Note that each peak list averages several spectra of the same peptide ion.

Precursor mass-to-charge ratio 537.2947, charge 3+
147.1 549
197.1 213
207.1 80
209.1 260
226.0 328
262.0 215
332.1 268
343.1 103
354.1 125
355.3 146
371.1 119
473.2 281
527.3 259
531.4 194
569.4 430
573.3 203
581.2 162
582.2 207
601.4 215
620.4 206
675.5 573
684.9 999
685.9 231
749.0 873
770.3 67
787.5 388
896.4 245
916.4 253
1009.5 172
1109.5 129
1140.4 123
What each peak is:
* 147.1 = y_1 +K
* 473.2 = y_4 +LVN
* 601.4 = y_5 +Q
* 787.5 = y_6 +W
* 916.4 = y_7 +E
* 527.3 = y_8 2+ +H
* 1140.4 = y_9 +S
* 620.4 = y_10 2+ +V
* 684.9 = y_11 2+ +E
* 749.0 = y_12 2+ +K
* 371.1 = b_3 +IKE
* 1009.5 = b_8
* 569.4 = b_9 2+ +Q
* 675.5 = b_11 2+ +LV
* 770.3 = y_6-NH3
* 354.1 = b_3-NH3
* 531.4 = prec-H2O 3+
Matches:
1. IKEVSHEWQLVNK: confident, 99%
Formula: C73H116N20O21 | Bonds covered: 11 of 12

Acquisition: The sample under study is from Zea mays. Fragmentation: HCD. Expect fragment mass errors of up to 0.5 m/z.